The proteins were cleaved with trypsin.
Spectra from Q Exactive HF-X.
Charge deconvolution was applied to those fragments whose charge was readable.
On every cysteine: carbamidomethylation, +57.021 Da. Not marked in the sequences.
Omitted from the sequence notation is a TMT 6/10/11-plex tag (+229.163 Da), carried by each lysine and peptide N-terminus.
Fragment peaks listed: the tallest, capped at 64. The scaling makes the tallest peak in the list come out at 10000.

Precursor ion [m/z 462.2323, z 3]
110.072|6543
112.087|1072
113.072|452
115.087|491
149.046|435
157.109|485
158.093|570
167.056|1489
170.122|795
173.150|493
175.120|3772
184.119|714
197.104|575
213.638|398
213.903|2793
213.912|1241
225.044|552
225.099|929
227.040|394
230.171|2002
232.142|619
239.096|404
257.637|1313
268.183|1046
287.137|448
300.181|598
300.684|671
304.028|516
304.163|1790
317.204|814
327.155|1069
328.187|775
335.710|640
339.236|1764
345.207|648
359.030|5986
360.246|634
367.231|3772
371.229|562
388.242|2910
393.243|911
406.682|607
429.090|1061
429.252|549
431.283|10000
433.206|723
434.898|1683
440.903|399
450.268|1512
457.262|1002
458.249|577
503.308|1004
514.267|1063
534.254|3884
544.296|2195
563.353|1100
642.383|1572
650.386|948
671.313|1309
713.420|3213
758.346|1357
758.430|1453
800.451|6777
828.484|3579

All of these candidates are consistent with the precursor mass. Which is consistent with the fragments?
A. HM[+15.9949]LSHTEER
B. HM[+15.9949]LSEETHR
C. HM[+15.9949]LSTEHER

HM[+15.9949]LSHTEER, candidate A. Match counts for b and y ions: 10 for A, 7 for B and 8 for C.

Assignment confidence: 99%
Assigned peaks:
110.07 → immonium H
534.25 → y4
175.12 → y1
367.23 → b1
230.17 → cleaved tag
304.16 → y2
339.24 → a1
450.27 → b2-CH4SO
758.35 → y6
257.64 → b2++
671.31 → y5
563.35 → b3-CH4SO
112.09 → immonium R-NH3
327.16 → y5-H2O++
514.27 → b2
650.39 → b4-CH4SO
433.21 → y3
184.12 → b1++
158.09 → y1-NH3
157.11 → y1-H2O
287.14 → y2-NH3
440.90 → precursor-CH4SO+++